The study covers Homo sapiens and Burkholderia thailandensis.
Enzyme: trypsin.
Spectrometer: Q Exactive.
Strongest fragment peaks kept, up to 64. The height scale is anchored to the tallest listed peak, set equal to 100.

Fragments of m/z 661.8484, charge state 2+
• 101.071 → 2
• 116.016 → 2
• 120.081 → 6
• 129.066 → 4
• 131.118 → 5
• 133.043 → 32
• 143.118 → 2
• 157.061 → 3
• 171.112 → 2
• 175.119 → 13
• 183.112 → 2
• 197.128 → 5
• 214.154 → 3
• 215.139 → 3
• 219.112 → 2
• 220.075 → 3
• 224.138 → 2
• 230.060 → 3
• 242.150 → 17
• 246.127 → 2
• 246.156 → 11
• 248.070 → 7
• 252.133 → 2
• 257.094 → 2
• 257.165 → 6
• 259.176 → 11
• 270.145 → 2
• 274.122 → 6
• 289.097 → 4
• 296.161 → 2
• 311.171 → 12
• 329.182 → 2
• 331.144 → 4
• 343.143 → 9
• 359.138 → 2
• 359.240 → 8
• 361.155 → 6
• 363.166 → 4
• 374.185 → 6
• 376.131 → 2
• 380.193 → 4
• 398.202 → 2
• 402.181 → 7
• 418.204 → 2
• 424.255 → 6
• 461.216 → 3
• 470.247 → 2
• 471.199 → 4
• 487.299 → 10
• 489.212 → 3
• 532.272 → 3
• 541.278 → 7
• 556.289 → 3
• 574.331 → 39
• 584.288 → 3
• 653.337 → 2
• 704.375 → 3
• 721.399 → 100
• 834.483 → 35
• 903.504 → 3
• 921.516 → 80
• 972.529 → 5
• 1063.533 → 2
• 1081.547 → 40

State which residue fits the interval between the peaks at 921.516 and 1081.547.
That is a gap of 160.031, so it matches cysteine (C) with carbamidomethylation (residue mass 160.031).

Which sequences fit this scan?
AGLC[Carbamidomethyl]SIFSQLAR, 99%

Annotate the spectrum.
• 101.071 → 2 a2
• 116.016 → 2 ?
• 120.081 → 6 Imm-F
• 129.066 → 4 b2
• 131.118 → 5 ?
• 133.043 → 32 Imm-C(cam)
• 143.118 → 2 internal GL-CO
• 157.061 → 3 ?
• 171.112 → 2 internal GL
• 175.119 → 13 y1
• 183.112 → 2 ?
• 197.128 → 5 ?
• 214.154 → 3 a3
• 215.139 → 3 ?
• 219.112 → 2 ?
• 220.075 → 3 internal C[Carbamidomethyl]S-CO
• 224.138 → 2 b3-H2O
• 230.060 → 3 internal C[Carbamidomethyl]S-H2O
• 242.150 → 17 b3
• 246.127 → 2 internal LC[Carbamidomethyl]-CO
• 246.156 → 11 y2
• 248.070 → 7 internal C[Carbamidomethyl]S
• 252.133 → 2 ?
• 257.094 → 2 ?
• 257.165 → 6 ?
• 259.176 → 11 ?
• 270.145 → 2 ?
• 274.122 → 6 internal LC[Carbamidomethyl]
• 289.097 → 4 ?
• 296.161 → 2 ?
• 311.171 → 12 internal SQL-H2O
• 329.182 → 2 internal SQL
• 331.144 → 4 internal GLC[Carbamidomethyl]
• 343.143 → 9 internal LC[Carbamidomethyl]S-H2O
• 359.138 → 2 ?
• 359.240 → 8 y3
• 361.155 → 6 internal LC[Carbamidomethyl]S
• 363.166 → 4 internal FSQ
• 374.185 → 6 a4
• 376.131 → 2 ?
• 380.193 → 4 ?
• 398.202 → 2 ?
• 402.181 → 7 b4
• 418.204 → 2 ?
• 424.255 → 6 ?
• 461.216 → 3 a5
• 470.247 → 2 ?
• 471.199 → 4 b5-H2O
• 487.299 → 10 y4
• 489.212 → 3 b5
• 532.272 → 3 y9-H2O^2
• 541.278 → 7 y9^2
• 556.289 → 3 ?
• 574.331 → 39 y5
• 584.288 → 3 b6-H2O
• 653.337 → 2 p-NH3^2
• 704.375 → 3 y6-NH3
• 721.399 → 100 y6
• 834.483 → 35 y7
• 903.504 → 3 y8-H2O
• 921.516 → 80 y8
• 972.529 → 5 ?
• 1063.533 → 2 y9-H2O
• 1081.547 → 40 y9

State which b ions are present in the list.
b2, b3, b4 and b5.

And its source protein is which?
Large ribosomal subunit protein uL4 (rplD, Q2SU28, Burkholderia thailandensis), residues 108 to 119.